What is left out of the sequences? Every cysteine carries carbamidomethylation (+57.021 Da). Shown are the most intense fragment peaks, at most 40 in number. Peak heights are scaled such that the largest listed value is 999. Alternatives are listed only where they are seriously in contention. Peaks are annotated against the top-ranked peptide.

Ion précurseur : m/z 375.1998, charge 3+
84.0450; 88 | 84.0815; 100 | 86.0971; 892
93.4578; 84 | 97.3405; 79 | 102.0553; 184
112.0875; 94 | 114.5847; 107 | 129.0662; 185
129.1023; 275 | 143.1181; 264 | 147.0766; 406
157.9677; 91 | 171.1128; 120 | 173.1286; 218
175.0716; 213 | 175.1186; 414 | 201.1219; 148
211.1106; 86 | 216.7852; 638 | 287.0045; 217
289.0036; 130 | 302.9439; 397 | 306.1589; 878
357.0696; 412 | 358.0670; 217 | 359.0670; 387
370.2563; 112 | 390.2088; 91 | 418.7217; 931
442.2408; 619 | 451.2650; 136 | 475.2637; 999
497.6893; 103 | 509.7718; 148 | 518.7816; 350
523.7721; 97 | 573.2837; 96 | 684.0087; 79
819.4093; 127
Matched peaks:
mz,ion
175.1186,y1 +R
451.2650,y3 +LY
390.2088,y6^2 +GRD
418.7217,y7^2 +G
475.2637,y8^2 +L
518.7816,y9^2 +S
175.0716,b2 +SS
819.4093,y7-NH3
509.7718,y9-H2O^2
147.0766,a2
143.1181,int. LG-CO
171.1128,int. LG
173.1286,int. SL-CO
201.1219,int. SL
442.2408,int. GRDL
86.0971,L/I immonium
112.0875,R-NH3 immonium
Interpretation: SSLGGRDLYR
Estimated probability: 0.99
Formula: C47H78N16O16
Monoisotopic mass: 1122.5782 Da
Explained intensity: 55%
Residues whose order the peaks leave open: G5-D7, L8-Y9

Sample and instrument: organism=Homo sapiens. Sample details: strain: HEK293; material: cells; extract: FLAG immunoprecipitation. Proteins were cut into peptides with trypsin. Data were collected with HCD fragmentation on Q Exactive HF.